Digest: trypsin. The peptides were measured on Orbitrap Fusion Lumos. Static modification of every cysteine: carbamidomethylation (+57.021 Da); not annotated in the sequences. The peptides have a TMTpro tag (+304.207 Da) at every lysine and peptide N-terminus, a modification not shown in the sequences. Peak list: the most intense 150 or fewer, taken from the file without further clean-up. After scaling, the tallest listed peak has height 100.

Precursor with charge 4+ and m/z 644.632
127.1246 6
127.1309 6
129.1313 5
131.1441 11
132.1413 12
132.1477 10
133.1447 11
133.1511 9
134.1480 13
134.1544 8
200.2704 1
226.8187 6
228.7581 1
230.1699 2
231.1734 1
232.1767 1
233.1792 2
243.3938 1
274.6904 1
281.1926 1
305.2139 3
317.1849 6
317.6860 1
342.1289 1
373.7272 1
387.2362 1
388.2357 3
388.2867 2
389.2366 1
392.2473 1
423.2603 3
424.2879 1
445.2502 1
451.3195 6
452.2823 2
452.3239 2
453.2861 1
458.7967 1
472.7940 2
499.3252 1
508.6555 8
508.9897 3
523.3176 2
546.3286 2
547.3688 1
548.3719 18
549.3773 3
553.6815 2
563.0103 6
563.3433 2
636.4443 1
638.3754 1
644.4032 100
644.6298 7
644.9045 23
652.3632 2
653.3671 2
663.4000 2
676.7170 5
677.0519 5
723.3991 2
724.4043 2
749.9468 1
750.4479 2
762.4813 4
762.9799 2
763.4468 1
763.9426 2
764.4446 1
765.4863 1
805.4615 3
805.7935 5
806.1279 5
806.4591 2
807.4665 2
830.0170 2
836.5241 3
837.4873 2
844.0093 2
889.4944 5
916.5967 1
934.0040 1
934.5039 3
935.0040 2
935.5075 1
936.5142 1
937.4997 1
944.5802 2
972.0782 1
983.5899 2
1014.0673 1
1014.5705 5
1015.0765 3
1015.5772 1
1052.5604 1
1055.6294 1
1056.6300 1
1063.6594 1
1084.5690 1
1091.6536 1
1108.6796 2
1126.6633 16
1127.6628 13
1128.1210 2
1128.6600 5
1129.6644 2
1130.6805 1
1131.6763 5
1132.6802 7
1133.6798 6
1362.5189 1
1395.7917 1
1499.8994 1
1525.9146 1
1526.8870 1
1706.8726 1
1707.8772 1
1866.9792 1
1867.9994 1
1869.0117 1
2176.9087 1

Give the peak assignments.
- 127.1246: reporter
- 127.1309: reporter
- 129.1313: reporter
- 131.1441: reporter
- 132.1413: reporter
- 132.1477: reporter
- 133.1447: reporter
- 133.1511: reporter
- 134.1480: reporter
- 134.1544: reporter
- 274.6904: y2 2+
- 305.2139: whole tag
- 317.1849: b3 2+
- 317.6860: b3 2+ isotope
- 342.1289: internal-PED
- 373.7272: b4 2+
- 423.2603: b5 2+
- 445.2502: y5 2+
- 451.3195: y1
- 452.3239: y1 isotope
- 472.7940: b6 2+
- 508.6555: b8 3+
- 508.9897: b8 3+ isotope
- 546.3286: b7 2+
- 548.3719: y2
- 549.3773: y2 isotope
- 563.0103: b9 3+
- 563.3433: b9 3+ isotope
- 638.3754: b11 3+
- 644.6298: prec 4+
- 663.4000: y3
- 676.7170: b12 3+
- 677.0519: b12 3+ isotope
- 762.4813: b8 2+
- 762.9799: b8 2+ isotope
- 844.0093: b9 2+
- 889.4944: y5
- 944.5802: b6
- 972.0782: y11 2+
- 1014.5705: b12 2+
- 1015.0765: b12 2+ isotope
- 1015.5772: b12 2+ 2nd isotope
- 1052.5604: y6
- 1063.6594: a7
- 1091.6536: b7

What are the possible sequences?
RGDIVVFKYPEDPK
Probability: 0.99
Next best: none found

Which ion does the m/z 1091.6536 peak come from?
Peak m/z 1091.6536 -> b7: the first 7 residues (RGDIVVF), charge 1+.

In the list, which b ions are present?
b3, b4, b5, b6, b7, b8, b9, b11 and b12.

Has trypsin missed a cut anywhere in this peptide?
Missed after R1 and K8; count 2.

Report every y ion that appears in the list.
y1, y2, y3, y5, y6 and y11.